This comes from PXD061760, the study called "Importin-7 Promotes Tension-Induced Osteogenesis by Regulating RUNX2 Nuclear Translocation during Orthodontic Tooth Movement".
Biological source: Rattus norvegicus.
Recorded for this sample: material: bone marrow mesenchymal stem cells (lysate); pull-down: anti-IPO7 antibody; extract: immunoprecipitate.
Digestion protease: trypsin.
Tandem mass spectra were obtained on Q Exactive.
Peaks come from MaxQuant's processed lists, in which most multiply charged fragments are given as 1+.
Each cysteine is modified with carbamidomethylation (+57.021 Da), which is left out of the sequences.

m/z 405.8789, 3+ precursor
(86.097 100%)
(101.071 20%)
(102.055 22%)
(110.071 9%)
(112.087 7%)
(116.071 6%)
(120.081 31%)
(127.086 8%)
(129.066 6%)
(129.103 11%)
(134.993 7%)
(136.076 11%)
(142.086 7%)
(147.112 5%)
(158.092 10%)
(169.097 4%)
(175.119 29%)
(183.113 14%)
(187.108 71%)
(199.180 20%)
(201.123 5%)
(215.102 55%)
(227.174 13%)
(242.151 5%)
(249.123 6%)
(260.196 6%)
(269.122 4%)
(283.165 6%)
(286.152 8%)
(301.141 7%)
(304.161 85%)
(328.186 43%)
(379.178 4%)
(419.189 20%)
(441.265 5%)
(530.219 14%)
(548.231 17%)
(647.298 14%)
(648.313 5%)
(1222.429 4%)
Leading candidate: DVLLQVEDER
Posterior probability: 99%
Modifications: none
Molecular formula: C51H86N14O20
Monoisotopic mass: 1214.6143 Da
Share of listed intensity explained: 78%
Backbone bonds with an ion: 8 of 9
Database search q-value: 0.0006
Protein: Myosin-9 (Myh9, Q62812)
Location: 1847-1856
Taxon: Rattus norvegicus
Neutral mass: 1214.615 Da
Peak assignments: 175.119 [y1], 304.161 [y2], 419.189 [y3], 548.231 [y4], 647.298 [y5], 215.102 [b2], 328.186 [b3], 441.265 [b4], 158.092 [y1-NH3], 286.152 [y2-H2O], 530.219 [y4-H2O], 379.178 [y6-H2O 2+], 187.108 [a2], 199.180 [LL-CO internal], 227.174 [LL internal], 242.151 [LQ internal], 86.097 [L/I immonium], 101.071 [Q immonium], 102.055 [E immonium], 112.087 [R-NH3 immonium]